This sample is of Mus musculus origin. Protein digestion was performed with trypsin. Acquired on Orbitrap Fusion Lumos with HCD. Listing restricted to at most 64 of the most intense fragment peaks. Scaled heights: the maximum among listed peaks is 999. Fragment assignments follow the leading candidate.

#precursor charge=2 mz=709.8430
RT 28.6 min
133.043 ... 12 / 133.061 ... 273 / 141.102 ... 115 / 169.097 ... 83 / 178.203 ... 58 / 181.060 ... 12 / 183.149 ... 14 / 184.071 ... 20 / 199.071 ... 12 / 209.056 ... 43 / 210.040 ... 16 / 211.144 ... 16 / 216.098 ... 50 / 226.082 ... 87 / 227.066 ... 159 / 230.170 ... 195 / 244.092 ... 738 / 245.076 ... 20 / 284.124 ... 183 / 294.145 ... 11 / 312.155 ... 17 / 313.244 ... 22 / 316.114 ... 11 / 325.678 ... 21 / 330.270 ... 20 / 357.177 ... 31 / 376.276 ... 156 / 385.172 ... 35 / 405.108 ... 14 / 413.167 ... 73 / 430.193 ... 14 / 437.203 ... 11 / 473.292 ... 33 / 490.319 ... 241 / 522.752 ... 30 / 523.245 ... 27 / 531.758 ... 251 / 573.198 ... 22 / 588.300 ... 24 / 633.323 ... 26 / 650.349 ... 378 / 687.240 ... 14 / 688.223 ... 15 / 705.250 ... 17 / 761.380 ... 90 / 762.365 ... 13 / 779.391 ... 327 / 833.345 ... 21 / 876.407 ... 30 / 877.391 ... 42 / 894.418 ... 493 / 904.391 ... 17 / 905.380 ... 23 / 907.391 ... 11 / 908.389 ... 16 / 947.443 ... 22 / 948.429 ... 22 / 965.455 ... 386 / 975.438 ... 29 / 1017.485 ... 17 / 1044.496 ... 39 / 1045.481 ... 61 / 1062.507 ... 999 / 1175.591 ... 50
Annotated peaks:
376.276 → y1+ +K(tmt)
490.319 → y2+ +N
650.349 → y3+ +C(cam)
779.391 → y4+ +E
894.418 → y5+ +D
965.455 → y6+ +A
1062.507 → y7+ +P
531.758 → y7++
1175.591 → y8+ +L
588.300 → y8++
244.092 → b2+ +DQ
357.177 → b3+ +L
473.292 → y2-NH3+
633.323 → y3-NH3+
761.380 → y4-H2O+
762.365 → y4-NH3+
876.407 → y5-H2O+
877.391 → y5-NH3+
947.443 → y6-H2O+
948.429 → y6-NH3+
1044.496 → y7-H2O+
1045.481 → y7-NH3+
522.752 → y7-H2O++
523.245 → y7-NH3++
226.082 → b2-H2O+
227.066 → b2-NH3+
437.203 → b4-NH3+
216.098 → a2+
141.102 → internal PA-CO
169.097 → internal PA
183.149 → internal LP-CO
211.144 → internal LP
245.076 → internal DE
284.124 → internal PAD
316.114 → internal ADE
405.108 → internal DEC(cam)
413.167 → internal PADE
573.198 → internal PADEC(cam)
687.240 → internal PADEC(cam)N
133.043 → imm. C(cam)
230.170 → intact tag
Likeliest peptide: DQLPADEC(cam)NK(tmt)
Certainty: 99%
Modified residues: carbamidomethylation on C8 and a TMT 6/10/11-plex tag on K10; Molecular formula: C55[13C]4H96N15[15N]O22S; Calculated mass: 1417.6710 Da; Intensity explained: 88%; Bonds covered: 8 of 9; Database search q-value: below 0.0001; Protein match: Stress-70 protein, mitochondrial (Hspa9, P38647); Organism: Mus musculus; Measured neutral mass: 1417.671 Da